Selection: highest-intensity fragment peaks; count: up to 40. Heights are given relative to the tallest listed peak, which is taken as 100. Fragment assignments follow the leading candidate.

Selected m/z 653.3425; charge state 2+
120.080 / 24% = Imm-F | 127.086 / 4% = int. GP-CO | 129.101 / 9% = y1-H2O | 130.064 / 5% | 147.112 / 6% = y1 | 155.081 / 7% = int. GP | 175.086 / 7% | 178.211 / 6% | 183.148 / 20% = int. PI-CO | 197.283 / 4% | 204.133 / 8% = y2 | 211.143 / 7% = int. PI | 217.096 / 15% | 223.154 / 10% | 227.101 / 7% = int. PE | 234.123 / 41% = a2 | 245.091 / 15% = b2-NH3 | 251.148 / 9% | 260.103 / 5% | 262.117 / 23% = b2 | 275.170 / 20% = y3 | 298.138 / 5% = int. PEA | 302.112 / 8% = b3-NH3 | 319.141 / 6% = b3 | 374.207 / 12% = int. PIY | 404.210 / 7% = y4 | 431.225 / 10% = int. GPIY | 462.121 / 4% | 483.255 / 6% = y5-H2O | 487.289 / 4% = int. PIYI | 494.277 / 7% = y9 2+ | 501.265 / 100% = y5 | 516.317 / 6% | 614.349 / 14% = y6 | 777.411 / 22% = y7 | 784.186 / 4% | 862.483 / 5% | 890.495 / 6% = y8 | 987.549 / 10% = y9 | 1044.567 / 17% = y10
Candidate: NFGPIYIPEAGK (firm, 99%)
Monoisotopic mass: 1304.6765 Da | Precursor mass error: -4.6 ppm | Explained intensity: 84% | Backbone bonds with an ion: 10 of 11 | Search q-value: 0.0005 | Taxon: Flavobacterium johnsoniae | Peptide ends: one end was not made by the enzyme

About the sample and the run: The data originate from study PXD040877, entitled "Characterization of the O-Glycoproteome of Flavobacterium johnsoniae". This one is from Flavobacterium johnsoniae UW101. Conditions of this sample: strain: UW101; material: soluble fraction; extract: SDS-PAGE gel bands, trypsin digest. Proteins were digested with trypsin. The spectra were recorded on Orbitrap Fusion Lumos.